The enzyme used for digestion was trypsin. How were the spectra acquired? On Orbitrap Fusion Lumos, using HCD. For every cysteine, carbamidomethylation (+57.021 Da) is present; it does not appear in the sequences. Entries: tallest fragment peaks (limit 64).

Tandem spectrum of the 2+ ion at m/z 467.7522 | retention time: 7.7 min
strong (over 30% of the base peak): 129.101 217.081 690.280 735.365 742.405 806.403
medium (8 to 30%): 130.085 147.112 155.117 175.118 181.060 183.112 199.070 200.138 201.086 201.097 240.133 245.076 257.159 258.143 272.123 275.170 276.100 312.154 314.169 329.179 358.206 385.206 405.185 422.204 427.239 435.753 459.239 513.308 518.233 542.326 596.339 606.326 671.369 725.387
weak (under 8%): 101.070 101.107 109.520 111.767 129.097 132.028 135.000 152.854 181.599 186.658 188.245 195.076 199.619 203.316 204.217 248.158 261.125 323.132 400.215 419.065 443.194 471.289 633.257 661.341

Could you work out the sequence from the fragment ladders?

With a charge of 2+, the precursor at m/z 467.7522 amounts to 933.490 Da as a neutral molecule.

y ions, from the C-terminus, starting at water plus a proton (19.018):
y1 147.112: +128.094 = K
y2 275.170: +128.058 = Q
y3 422.204: +147.034 = M(+15.99)
y5 606.326: +184.122 = perhaps A + L/I (order unknown)
y6 735.365: +129.039 = E
y7 806.403: +71.038 = A
End of the y ladder to MH+: 128.09 = K

Start at 1.007 (a proton) and follow the b series from the N-terminus:
b2 200.138: +199.131 = perhaps A + K (order unknown)
b3 329.179: +129.041 = E
b4 400.215: +71.036 = A

From b 400.215, y 422.204 and the neutral mass: 113.09 = L/I

The sequence assigned to this spectrum is KAEALM(ox)QK, and its computed mass is 933.495 Da. Caveat: nothing in these steps tells L from I.

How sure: firm
Peak annotations: 101.070 immonium Q, 101.107 a1, 129.101 y1-18, 130.085 y1-17, 147.112 y1, 183.112 b2-17, 200.138 b2, 257.159 y2-18, 258.143 y2-17, 272.123 int AEA, 275.170 y2, 312.154 b3-17, 314.169 int EAL, 329.179 b3, 358.206 y3-64, 385.206 int AEAL, 400.215 b4, 422.204 y3, 435.753 precursor-64^2+, 459.239 precursor-17^2+, 471.289 y4-64, 542.326 y5-64, 596.339 b6-64, 606.326 y5, 671.369 y6-64, 735.365 y6, 742.405 y7-64, 806.403 y7